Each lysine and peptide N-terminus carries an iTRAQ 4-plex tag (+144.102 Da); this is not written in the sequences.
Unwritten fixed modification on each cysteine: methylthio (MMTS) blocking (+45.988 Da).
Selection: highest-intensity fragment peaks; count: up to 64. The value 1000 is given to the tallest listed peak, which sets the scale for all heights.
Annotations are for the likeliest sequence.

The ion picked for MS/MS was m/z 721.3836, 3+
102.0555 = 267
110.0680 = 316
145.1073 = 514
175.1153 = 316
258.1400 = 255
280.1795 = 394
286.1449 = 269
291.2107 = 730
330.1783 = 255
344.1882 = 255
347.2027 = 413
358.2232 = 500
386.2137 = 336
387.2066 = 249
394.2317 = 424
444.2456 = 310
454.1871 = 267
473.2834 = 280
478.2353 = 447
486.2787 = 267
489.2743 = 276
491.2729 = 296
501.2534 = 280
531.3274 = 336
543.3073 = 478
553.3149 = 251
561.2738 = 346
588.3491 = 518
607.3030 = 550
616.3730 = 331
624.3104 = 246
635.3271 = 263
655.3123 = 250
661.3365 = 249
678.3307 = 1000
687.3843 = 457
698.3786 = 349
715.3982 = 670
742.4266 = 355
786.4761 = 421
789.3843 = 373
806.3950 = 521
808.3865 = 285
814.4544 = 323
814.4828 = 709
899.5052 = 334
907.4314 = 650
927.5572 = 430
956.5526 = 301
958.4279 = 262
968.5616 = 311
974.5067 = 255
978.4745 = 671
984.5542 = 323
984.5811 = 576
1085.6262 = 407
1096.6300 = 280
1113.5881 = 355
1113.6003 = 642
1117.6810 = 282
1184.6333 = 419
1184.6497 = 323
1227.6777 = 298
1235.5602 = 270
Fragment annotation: y3 +TAR = 347.2027, y4 +M = 478.2353, y6 +AE = 678.3307, y7 +Q = 806.3950, y8 +T = 907.4314, y9 +A = 978.4745, y12 +GEA = 1235.5602, b4 = 715.3982, b5 +V = 814.4828, b6 +L = 927.5572, b7 +G = 984.5811, b8 +E = 1113.6003, b9 +A = 1184.6497, y3-NH3 = 330.1783, b4-NH3 = 698.3786, a5 = 786.4761, a8 = 1085.6262, immonium E = 102.0555
ID: VRWEVLGEAATQAEMTAR
Match confidence: 99%
Mods: only the fixed ones; Calculated mass: 2161.1072 Da; Precursor error: +10.1 ppm; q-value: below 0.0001

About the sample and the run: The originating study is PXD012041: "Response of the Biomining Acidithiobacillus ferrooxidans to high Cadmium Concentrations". The sample was sourced from Acidithiobacillus ferrooxidans ATCC 53993. Conditions of this sample: strain: ATCC 53993; material: cells; itraq mix: control (114), adapted to 100 mM CdSO4 (115), 60 min shock in 75 mM CdSO4 (116). Proteolytic enzyme: trypsin. Data acquired on TripleTOF 5600.